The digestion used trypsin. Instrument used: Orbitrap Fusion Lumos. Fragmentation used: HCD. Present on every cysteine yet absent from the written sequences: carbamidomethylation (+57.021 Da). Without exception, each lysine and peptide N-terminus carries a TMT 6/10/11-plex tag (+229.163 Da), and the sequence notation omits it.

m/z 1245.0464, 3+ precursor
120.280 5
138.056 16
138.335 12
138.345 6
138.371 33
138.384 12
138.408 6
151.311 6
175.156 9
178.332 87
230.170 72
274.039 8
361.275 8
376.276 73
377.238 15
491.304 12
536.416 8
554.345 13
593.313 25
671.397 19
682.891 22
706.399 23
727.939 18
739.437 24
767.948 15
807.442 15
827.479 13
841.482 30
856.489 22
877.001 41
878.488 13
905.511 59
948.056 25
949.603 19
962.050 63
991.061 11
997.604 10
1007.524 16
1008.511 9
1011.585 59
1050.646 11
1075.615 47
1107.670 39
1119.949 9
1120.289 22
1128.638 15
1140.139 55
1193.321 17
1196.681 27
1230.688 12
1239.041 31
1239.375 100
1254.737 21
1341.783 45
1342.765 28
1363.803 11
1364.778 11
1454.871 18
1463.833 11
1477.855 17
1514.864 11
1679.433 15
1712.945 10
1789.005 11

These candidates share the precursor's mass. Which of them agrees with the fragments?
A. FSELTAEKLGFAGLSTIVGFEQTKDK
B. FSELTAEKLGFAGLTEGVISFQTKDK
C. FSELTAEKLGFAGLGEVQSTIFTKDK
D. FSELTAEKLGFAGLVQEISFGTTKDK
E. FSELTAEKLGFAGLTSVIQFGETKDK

Which one? D, FSELTAEKLGFAGLVQEISFGTTKDK. Looking at matched b and y ions, we get 23 for A, 23 for B, 23 for C, 36 for D and 23 for E.

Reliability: confident
What each peak is: 230.170 [tag ion]; 376.276 [y1]; 377.238 [b1]; 491.304 [y2]; 554.345 [y6^2]; 593.313 [b3]; 671.397 [y8^2]; 682.891 [b8^2]; 706.399 [b4]; 727.939 [y9^2]; 739.437 [b9^2]; 767.948 [b10^2]; 807.442 [b5]; 841.482 [b11^2]; 856.489 [y11^2]; 877.001 [b12^2]; 878.488 [b6]; 905.511 [b13^2]; 949.603 [y4]; 962.050 [b14^2]; 991.061 [y14^2]; 1007.524 [b7]; 1011.585 [b15^2]; 1050.646 [y5]; 1075.615 [b16^2]; 1107.670 [y6]; 1128.638 [y17^2]; 1140.139 [b17^2]; 1196.681 [b18^2]; 1239.041 [prec-H2O^3]; 1239.375 [prec-NH3^3]; 1254.737 [y7]; 1341.783 [y8]; 1363.803 [y19^2]; 1364.778 [b8]; 1454.871 [y9]; 1463.833 [y21^2]; 1477.855 [b9]; 1679.433 [b25^2]